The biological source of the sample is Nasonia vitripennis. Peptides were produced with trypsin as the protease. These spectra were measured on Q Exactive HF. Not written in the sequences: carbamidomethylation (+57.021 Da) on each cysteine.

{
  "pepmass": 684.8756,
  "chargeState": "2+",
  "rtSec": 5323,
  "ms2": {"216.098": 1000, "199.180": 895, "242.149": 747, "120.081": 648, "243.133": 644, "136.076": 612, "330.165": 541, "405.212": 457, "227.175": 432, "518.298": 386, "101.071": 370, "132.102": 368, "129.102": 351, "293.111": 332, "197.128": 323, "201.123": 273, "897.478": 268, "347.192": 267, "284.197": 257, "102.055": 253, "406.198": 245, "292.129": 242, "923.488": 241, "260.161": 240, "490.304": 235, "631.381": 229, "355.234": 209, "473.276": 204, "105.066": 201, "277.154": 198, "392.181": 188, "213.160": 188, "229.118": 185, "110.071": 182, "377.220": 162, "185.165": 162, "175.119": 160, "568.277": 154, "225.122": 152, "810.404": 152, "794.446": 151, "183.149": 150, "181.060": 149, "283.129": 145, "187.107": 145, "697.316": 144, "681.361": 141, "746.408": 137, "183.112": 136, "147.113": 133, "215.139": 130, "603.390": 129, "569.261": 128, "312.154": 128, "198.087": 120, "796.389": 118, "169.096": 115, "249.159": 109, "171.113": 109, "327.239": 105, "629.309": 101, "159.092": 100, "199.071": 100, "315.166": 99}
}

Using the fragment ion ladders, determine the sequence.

Precursor neutral mass is 1367.737 Da (m/z 684.8756, charge state 2+).

y series (read from the C-terminus; start 19.018, water plus a proton):
y1 132.102: +113.084 = L/I
y2 260.161: +128.059 = Q
y3 347.192: +87.031 = S
Step from the last y ion to MH+: 1021.55 = residues left unassigned

b series (read from the N-terminus; start 1.007, a proton):
b2 227.175: +226.168 = a mass that would fit L/I + L/I
b3 284.197: +57.022 = G
b4 355.234: +71.037 = A
b5 518.298: +163.064 = Y
b6 631.381: +113.083 = L/I
b7 794.446: +163.065 = Y
b8 923.488: +129.042 = E

Between the cleavages of b 923.488 and y 347.192, by the precursor mass: 99.07 = V

Partial sequence: [226.168 Da]GAYLYEVSQL. Any L could be I.

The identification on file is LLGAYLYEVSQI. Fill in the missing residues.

Gap 226.168 -> LL (226.168)
Total: 1367.734 Da calculated, 1367.737 Da from the precursor.

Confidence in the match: 99%
Peak assignments: 101.07: Imm-Q, 102.06: Imm-E, 132.10: y1, 136.08: Imm-Y, 199.18: a2, 227.18: b2, 242.15: y2-H2O, 243.13: y2-NH3, 260.16: y2, 284.20: b3, 292.13: int GAY, 315.17: int VSQ, 327.24: a4, 330.17: y3-NH3, 347.19: y3, 355.23: b4, 392.18: int YEV, 405.21: int LGAY, 406.20: int LYE, 490.30: a5, 518.30: b5, 569.26: int YLYE, 603.39: a6, 631.38: b6, 794.45: b7, 923.49: b8